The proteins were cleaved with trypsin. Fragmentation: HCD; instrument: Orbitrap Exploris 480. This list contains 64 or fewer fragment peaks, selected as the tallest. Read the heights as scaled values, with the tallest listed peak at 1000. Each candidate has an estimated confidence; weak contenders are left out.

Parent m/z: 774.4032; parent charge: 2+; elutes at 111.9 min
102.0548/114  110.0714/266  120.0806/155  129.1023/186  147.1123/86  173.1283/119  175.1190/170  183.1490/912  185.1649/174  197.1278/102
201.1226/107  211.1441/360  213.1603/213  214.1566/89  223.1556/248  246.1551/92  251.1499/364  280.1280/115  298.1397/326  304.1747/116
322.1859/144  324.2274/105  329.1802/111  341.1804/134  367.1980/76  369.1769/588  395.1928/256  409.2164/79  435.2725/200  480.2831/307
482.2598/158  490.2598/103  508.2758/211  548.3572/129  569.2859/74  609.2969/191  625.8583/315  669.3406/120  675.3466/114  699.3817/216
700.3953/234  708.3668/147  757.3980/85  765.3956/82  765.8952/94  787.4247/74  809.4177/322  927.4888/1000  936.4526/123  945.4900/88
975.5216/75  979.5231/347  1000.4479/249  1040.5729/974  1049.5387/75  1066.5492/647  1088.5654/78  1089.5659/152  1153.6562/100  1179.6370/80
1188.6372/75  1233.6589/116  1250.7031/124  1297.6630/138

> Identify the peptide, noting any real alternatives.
{"[-17.0265]-QSVALSGLTVAESFR": 0.99}

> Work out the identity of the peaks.
E immonium at 102.0548, F immonium at 120.0806, y1 at 175.1190, b3-H2O at 280.1280, b3 at 298.1397, y2-H2O at 304.1747, y2 at 322.1859, internal ALSG at 329.1802, a4 at 341.1804, b4 at 369.1769, y3 at 409.2164, b5 at 482.2598, y9++ at 490.2598, b6 at 569.2859, y5 at 609.2969, y6 at 708.3668, parent-H2O++ at 765.3956, parent-NH3++ at 765.8952, y7 at 809.4177, y9 at 979.5231, y10-NH3 at 1049.5387, y10 at 1066.5492, y11 at 1179.6370, y12-NH3 at 1233.6589